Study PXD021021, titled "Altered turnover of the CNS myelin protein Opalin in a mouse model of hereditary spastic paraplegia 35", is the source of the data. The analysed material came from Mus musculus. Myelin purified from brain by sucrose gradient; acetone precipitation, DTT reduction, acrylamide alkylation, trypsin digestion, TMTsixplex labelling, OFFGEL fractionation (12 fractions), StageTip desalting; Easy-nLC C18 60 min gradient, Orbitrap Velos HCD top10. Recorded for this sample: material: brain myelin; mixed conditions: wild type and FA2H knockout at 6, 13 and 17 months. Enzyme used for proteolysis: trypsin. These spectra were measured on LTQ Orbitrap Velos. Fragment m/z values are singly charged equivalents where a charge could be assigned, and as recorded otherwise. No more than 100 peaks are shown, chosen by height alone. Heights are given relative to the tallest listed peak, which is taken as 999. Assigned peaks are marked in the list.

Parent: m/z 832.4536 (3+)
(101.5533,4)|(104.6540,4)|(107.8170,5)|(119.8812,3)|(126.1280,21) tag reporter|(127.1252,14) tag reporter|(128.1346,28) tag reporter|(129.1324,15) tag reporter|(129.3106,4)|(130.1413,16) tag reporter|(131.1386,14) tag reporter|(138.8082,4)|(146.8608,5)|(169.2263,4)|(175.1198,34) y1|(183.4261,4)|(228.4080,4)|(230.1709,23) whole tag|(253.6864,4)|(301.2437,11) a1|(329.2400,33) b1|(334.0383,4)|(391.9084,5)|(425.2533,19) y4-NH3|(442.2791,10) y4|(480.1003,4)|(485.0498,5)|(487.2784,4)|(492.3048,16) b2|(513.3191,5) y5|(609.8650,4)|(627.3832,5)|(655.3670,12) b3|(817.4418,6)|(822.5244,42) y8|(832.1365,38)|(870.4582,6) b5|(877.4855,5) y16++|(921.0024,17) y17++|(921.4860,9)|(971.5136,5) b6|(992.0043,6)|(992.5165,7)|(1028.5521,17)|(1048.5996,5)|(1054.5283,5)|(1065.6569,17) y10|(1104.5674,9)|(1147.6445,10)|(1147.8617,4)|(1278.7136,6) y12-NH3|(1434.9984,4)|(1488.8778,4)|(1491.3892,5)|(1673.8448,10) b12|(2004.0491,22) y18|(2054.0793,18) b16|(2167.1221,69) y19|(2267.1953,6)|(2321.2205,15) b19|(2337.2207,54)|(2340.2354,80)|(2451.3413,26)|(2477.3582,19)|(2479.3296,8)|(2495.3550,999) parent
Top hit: [+229.1629]-VYYSQTTQTESRPLVAPGIR
Match confidence: fairly confident
Modified residues: a TMT 6/10/11-plex tag on the N-terminus; Monoisotopic mass: 2494.3383 Da; Mass error: +0.3 ppm; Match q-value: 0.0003; From protein: ATP-sensitive inward rectifier potassium channel 10 (Kcnj10, Q9JM63); Position in protein: 7-26; Organism: Mus musculus